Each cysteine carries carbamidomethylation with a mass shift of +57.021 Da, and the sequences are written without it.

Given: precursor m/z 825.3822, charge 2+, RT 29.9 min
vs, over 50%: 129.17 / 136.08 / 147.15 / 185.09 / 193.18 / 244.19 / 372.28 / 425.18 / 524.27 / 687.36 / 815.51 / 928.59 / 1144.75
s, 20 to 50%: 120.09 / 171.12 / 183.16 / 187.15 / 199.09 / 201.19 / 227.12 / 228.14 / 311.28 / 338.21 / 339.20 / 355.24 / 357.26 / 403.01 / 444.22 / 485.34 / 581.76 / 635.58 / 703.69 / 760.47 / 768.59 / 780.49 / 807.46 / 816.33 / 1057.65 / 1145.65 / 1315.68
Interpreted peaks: 338.21 (y2); 425.18 (y3); 524.27 (y4); 687.36 (y5); 815.51 (y6); 928.59 (y7); 1057.65 (y8); 1144.75 (y9); 1315.68 (y11); 193.18 (a2); 136.08 (imm Y); 1145.65 (y9 iso1)
Candidates: {"GYNGNSELQYVSYR": "99%"}
Mods: none | Theoretical neutral mass: 1648.7481 Da | Mass error: +1.0 ppm | Matched intensity: 41% | Cleavages seen: 9 of 13 | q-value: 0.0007 | Source protein: DNA-directed RNA polymerase subunit beta (rpoB, P57146) | Location: 61-74

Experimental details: Biological source: Buchnera aphidicola str. APS (Acyrthosiphon pisum). Recorded for this sample: strain: APS (symbiont of Acyrthosiphon pisum); material: Buchnera cells isolated from pea aphids; host: Acyrthosiphon pisum line LSR1, 4th instar. The peptides come from proteins digested with trypsin. What were the spectra measured on? Orbitrap Fusion. Fragment masses are of low resolution, good to about 0.5 m/z.